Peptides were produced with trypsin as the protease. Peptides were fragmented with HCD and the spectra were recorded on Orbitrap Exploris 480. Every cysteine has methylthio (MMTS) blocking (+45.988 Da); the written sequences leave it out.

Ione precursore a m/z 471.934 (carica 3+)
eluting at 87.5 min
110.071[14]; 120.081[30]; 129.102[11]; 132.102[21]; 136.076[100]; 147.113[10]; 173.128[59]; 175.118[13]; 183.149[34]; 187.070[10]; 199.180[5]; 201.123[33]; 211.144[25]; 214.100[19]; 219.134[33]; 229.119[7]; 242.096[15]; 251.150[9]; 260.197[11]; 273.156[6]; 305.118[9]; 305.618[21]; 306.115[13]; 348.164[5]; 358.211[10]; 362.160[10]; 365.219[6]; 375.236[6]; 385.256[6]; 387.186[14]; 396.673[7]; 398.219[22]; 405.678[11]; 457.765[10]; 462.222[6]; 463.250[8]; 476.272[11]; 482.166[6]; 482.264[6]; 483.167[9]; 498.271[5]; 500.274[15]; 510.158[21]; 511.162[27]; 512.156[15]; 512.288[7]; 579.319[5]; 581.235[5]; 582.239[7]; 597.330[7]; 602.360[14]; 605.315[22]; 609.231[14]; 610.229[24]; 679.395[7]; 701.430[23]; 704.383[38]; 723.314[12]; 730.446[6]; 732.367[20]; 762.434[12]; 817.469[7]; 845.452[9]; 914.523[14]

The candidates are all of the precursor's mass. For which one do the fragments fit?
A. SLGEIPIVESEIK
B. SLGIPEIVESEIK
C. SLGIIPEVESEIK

A, SLGEIPIVESEIK. Matches among the b and y ions: 12 for A, 8 for B and 6 for C.

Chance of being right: 99%
Assigned peaks: 147.113 (y1), 260.197 (y2), 476.272 (y4), 605.315 (y5), 704.383 (y6), 817.469 (y7), 914.523 (y8), 457.765 (y8^2), 201.123 (b2), 387.186 (b4), 500.274 (b5), 597.330 (b6), 129.102 (y1-H2O), 482.264 (b5-H2O), 579.319 (b6-H2O), 173.128 (a2)